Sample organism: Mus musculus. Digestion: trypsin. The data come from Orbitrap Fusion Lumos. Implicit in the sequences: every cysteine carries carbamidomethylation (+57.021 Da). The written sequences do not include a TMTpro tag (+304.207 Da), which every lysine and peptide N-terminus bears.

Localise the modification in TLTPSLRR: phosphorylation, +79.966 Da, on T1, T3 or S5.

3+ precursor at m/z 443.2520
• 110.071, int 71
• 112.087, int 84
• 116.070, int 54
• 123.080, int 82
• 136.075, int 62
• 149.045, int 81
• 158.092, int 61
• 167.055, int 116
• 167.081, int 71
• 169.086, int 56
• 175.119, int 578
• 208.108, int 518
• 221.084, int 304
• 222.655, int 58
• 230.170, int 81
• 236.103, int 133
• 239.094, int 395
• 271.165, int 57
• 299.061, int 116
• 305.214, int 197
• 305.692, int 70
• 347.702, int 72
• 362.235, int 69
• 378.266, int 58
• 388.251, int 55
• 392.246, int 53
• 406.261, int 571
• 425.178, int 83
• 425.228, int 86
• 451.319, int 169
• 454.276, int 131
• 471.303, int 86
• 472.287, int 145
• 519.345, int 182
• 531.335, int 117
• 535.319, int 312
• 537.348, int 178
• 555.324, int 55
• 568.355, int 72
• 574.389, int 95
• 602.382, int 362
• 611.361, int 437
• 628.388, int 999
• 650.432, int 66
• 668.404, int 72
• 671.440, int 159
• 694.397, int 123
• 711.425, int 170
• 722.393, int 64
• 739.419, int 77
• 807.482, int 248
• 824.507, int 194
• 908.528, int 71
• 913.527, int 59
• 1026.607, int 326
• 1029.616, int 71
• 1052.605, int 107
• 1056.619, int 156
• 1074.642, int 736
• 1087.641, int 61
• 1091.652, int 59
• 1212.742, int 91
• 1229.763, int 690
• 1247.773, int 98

Ion evidence (b1+ at 406.261 and b2+ at 519.345) fits T3, not T1. With the modification on T3 there is a fit to y4+ at 531.335 and y5+ at 628.388; with it on S5 there is not. The residue carrying it is T3: TLT(+79.97)PSLRR.

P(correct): 0.99
Annotated peaks:
  112.087 Imm-R-NH3
  158.092 y1-NH3+
  175.119 y1+
  222.655 y3++
  305.214 tag ion
  305.692 y5-H2O++
  378.266 a1+
  406.261 b1+
  454.276 int. PSLR
  519.345 b2+
  531.335 y4+
  602.382 b3-H3PO4+
  611.361 y5-NH3+
  628.388 y5+
  711.425 y6-H3PO4+
  824.507 y7-H3PO4+